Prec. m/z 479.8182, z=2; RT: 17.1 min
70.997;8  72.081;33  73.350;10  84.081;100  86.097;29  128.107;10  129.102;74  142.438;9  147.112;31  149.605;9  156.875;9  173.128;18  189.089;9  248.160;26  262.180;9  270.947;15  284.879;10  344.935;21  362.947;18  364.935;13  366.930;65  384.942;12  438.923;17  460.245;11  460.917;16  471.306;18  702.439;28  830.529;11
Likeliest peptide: KKDIILTK (prob. 0.99)
Mods: none
Molecular formula: C44H83N11O12
Calculated mass: 957.6223 Da
Intensity explained: 50%
Backbone bonds with an ion: 4 of 7
Neutral mass: 957.622 Da
Order taken from the database: D3-L6
Marked peaks: imm(K-NH3) at 84.081, y1-H2O at 129.102, y1 at 147.112, imm(L/I) at 86.097, y6 at 702.439, y2 at 248.160, parent-NH3++ at 471.306, y7 at 830.529

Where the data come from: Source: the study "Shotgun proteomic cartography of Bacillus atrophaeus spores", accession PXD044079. Source species: Bacillus atrophaeus ATCC 9372. The proteins had been digested by trypsin. Instrument | Q Exactive HF.